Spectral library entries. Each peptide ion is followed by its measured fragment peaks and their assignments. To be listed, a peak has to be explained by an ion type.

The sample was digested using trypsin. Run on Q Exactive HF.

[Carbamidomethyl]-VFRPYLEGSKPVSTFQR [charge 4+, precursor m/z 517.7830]
158.093 [6] [y1-NH3], 169.134 [21] [int(PV-CO)], 175.119 [21] [y1], 197.128 [9] [int(PV)], 198.125 [6] [int(SK-H2O)], 216.135 [13] [int(SK)], 226.155 [4] [int(KP)], 276.170 [5] [a2], 303.179 [5] [y2], 304.179 [8] [int(FR)],
417.728 [18] [y7^2], 450.247 [11] [y3], 460.268 [8] [b3], 551.297 [11] [y4], 553.803 [4] [y10^2], 618.324 [11] [y11^2], 638.009 [9] [y16^3], 638.330 [56] [y5], 692.390 [10] [a5], 720.385 [17] [b5],
737.400 [24] [y6], 833.469 [5] [b6], 834.449 [100] [y7]
Estimated confidence: good

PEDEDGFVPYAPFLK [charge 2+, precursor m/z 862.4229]
120.081 [34] [imm. F], 129.103 [20] [y1-H2O], 130.086 [9] [y1-NH3], 136.076 [19] [imm. Y], 147.113 [17] [y1], 169.098 [8] [int(AP)], 169.134 [5] [int(VP-CO)], 197.129 [6] [int(VP)], 199.108 [50] [a2], 217.083 [4] [int(ED-CO)],
217.134 [9] [int(PF-CO)], 227.103 [35] [b2], 233.130 [4] [int(PY-CO)], 245.077 [10] [int(ED)], 245.129 [22] [int(PF)], 260.197 [22] [y2], 261.124 [6] [int(PY)], 320.123 [5] [int(DGF)], 332.162 [15] [int(PYA)], 342.130 [41] [b3],
358.214 [12] [int(PFL)], 407.267 [5] [y3], 417.126 [5] [int(DEDG)], 443.181 [9] [a4], 471.174 [23] [b4], 504.319 [93] [y4], 568.190 [6] [b5-H2O], 575.357 [18] [y5], 576.280 [9] [int(PYAPF)], 586.201 [27] [b5],
625.212 [9] [b6-H2O], 643.225 [6] [b6], 738.420 [5] [y6], 772.283 [6] [b7-H2O], 790.284 [12] [b7], 835.473 [100] [y7], 889.362 [15] [b8], 934.544 [18] [y8], 1138.635 [18] [y10], 1220.521 [5] [b11],
1497.732 [8] [y13]
Estimated confidence: firm

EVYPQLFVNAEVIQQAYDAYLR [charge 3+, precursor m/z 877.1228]
201.087 [14] [int(AE)], 201.124 [54] [a2], 214.118 [11] [int(VN)], 226.119 [62] [int(PQ)], 229.117 [44] [b2], 242.150 [25] [int(QL)], 257.124 [23] [int(QQ)], 288.204 [26] [y2], 315.130 [11] [int(NAE)], 339.203 [40] [int(PQL)],
389.184 [11] [int(YPQ)], 392.182 [11] [b3], 414.199 [19] [int(VNAE)], 451.268 [17] [y3], 486.270 [33] [int(PQLF)], 491.242 [17] [y8-H2O^2], 522.304 [65] [y4], 555.274 [33] [y9-H2O^2], 585.342 [21] [int(PQLFV)], 637.330 [48] [y5],
730.383 [18] [b6], 800.393 [96] [y6], 871.432 [100] [y7], 976.514 [26] [b8], 981.473 [12] [y8-H2O], 982.470 [24] [y8-NH3], 999.493 [87] [y8], 1110.526 [34] [y9-NH3], 1127.556 [82] [y9], 1144.570 [12] [b10-NH3],
1161.596 [13] [b10], 1240.630 [59] [y10], 1290.644 [17] [b11], 1339.715 [19] [y11]
Estimated confidence: firm

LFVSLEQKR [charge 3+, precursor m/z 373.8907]
84.045 [3] [imm. E-H2O], 84.082 [6] [imm. K-NH3], 86.097 [100] [imm. L/I], 102.055 [2] [imm. E], 112.087 [2] [imm. R-NH3], 120.081 [55] [imm. F], 158.092 [1] [y1-NH3], 159.113 [4] [int(VS-CO)], 173.129 [11] [int(SL-CO)], 175.119 [13] [y1],
187.108 [3] [int(VS)], 201.124 [4] [int(SL)], 219.150 [17] [int(FV-CO)], 233.165 [13] [a2], 247.145 [4] [int(FV)], 261.160 [3] [b2], 271.657 [2] [y4-H2O^2], 303.215 [2] [y2], 337.203 [3] [y5^2], 380.720 [10] [y6^2],
430.255 [3] [y7^2], 431.273 [6] [y3], 560.316 [10] [y4], 673.400 [7] [y5], 743.407 [2] [y6-NH3], 760.433 [25] [y6]
Estimated confidence: firm